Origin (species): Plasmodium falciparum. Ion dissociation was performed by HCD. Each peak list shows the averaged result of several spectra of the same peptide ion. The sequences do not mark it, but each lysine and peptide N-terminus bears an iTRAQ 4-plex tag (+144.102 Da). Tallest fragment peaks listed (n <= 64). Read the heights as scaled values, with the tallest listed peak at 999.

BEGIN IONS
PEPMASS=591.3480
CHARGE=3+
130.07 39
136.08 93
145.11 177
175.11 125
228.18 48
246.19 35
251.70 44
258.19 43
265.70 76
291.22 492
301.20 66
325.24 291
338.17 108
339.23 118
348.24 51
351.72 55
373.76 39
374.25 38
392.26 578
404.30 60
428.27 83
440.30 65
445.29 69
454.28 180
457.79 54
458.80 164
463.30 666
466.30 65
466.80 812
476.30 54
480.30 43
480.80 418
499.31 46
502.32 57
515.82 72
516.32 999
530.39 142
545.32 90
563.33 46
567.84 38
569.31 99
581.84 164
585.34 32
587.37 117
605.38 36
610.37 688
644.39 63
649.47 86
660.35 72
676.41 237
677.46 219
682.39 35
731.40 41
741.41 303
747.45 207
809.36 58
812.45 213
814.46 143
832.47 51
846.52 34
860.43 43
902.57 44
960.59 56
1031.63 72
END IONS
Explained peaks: y1 (291.22); y2 (392.26); y3 (463.30); y4 (610.37); y5 (741.41); y6 (812.45); b1 (258.19); b2 (530.39); b2++ (265.70); b3 (677.46); b3++ (339.23); b5 (960.59); b5++ (480.80); b6 (1031.63); b6++ (516.32); b7++ (581.84); y2-H2O (374.25); y3-H2O (445.29); a3 (649.47); precursor-H2O+++ (585.34); cleaved tag (145.11)
Proposed peptide: LKFPWAMFATK (very high, 99%)
Theoretical neutral mass: 1771.0220 Da; Stretches of unproven order: P4-W5